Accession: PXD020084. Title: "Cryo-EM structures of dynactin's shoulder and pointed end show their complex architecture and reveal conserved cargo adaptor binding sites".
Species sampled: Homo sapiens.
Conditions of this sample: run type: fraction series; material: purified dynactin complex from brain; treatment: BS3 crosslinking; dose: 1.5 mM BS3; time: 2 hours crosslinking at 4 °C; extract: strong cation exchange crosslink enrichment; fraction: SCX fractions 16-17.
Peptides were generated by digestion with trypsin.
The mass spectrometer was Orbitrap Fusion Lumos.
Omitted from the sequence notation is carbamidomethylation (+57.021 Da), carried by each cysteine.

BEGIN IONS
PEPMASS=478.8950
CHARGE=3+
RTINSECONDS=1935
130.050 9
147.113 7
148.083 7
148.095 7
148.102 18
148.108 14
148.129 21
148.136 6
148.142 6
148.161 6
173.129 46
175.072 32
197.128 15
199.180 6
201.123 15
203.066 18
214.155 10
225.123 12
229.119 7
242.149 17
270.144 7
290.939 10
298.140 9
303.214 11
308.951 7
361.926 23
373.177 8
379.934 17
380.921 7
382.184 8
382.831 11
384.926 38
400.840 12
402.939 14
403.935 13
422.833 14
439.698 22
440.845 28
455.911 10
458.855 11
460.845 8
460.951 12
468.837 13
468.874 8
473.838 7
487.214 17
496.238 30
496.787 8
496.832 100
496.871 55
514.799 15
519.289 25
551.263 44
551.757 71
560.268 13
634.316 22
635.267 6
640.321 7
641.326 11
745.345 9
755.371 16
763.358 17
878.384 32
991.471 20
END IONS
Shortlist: {"DSIQLDEDSERK": 0.99}
Mods: none
Formula: C57H95N17O26
Calculated monoisotopic mass: 1433.6634 Da
Mass error: -0.2 ppm
Cleavages seen: 9 of 11
Source protein: Cullin-associated NEDD8-dissociated protein 2 (CAND2, O75155)
Protein's organism: Homo sapiens
Precursor neutral mass: 1433.663 Da
Explained peaks: 147.113: y1+, 303.214: y2+, 519.289: y4+, 634.316: y5+, 763.358: y6+, 382.184: y6++, 878.384: y7+, 439.698: y7++, 991.471: y8+, 496.238: y8++, 560.268: y9++, 203.066: b2+, 745.345: y6-H2O+, 373.177: y6-H2O++, 551.263: y9-H2O++, 551.757: y9-NH3++, 298.140: b3-H2O+, 175.072: a2+